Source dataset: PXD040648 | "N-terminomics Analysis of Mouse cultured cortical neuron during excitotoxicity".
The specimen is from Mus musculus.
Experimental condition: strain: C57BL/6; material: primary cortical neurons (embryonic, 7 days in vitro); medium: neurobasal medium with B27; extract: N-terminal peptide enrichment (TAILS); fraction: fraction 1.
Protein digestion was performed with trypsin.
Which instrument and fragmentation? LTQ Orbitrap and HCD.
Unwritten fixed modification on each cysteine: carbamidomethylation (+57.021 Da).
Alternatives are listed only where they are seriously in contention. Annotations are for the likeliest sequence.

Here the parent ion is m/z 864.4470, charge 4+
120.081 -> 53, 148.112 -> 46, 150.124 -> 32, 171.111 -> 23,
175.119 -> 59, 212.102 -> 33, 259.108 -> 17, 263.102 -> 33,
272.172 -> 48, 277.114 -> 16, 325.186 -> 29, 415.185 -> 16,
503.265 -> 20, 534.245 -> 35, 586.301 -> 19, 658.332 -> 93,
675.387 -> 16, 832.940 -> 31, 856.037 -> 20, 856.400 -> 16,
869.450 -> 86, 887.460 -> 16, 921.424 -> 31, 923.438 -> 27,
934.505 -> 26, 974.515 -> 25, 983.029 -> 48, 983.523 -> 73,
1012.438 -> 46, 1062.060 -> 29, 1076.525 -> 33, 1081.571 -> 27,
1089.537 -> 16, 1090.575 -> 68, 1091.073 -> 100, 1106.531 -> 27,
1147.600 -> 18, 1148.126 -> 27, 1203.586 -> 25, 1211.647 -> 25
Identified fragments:
175.119: y1 +R
934.505: y17²⁺
983.029: y18²⁺ +P
1062.060: y20²⁺ +GT
1090.575: y21²⁺ +G
503.265: b5
921.424: b9
974.515: y18-NH3²⁺
1081.571: y21-H2O²⁺
586.301: b6-H2O
148.112: a1
120.081: F immonium
983.523: y18²⁺ isotope
1091.073: y21²⁺ isotope
Putative peptide: [+28.0313]-FGQAATMEGIGAIGGTPPAFNRPAPGAEFAPNK[+28.0313]R
Probability correct: 40%